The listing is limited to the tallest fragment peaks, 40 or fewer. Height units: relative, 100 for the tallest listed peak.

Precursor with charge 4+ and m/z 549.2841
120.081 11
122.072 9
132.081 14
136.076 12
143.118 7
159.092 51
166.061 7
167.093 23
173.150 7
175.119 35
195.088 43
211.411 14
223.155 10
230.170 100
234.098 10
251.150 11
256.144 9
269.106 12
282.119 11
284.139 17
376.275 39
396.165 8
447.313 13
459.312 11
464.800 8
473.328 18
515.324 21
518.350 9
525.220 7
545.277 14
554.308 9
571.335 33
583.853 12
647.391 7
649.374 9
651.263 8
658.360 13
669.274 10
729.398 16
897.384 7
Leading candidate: HGSWGSGLDMHTK[TMT6plex]PWIR, 99%
Mods: a TMT 6/10/11-plex tag on K13
Calculated monoisotopic mass: 2193.1105 Da
Precursor error: -1.4 ppm
Share of listed intensity explained: 64%
Source protein: Betaine--homocysteine S-methyltransferase 1 (Bhmt, O35490)
What each peak is: y1 (175.119), y4 (571.335), y5^2 (464.800), y6^2 (515.324), y7^2 (583.853), y8^2 (649.374), b2 (195.088), b3 (282.119), b5 (525.220), b7 (669.274), b9 (897.384), y4-NH3 (554.308), b7-H2O (651.263), a2 (167.093), int PW-CO (256.144), int MH (269.106), int PW (284.139), int TK[TMT6plex] (459.312), W immonium (159.092), whole tag (230.170)

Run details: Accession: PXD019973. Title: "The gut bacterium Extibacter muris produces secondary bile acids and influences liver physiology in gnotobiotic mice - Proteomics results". Organism of origin: Mus musculus. Mice were colonized from birth with the minimal microbiota Oligo-MM with or without Extibacter muris and fed a low-fat or high-fat diet for eight weeks. Liver proteomes were measured by TMT-labelled untargeted proteomics to assess the effect of E. muris colonization. Sample conditions: material: liver. Enzymatic digestion was performed using trypsin. The mass spectrometer was Q Exactive HF.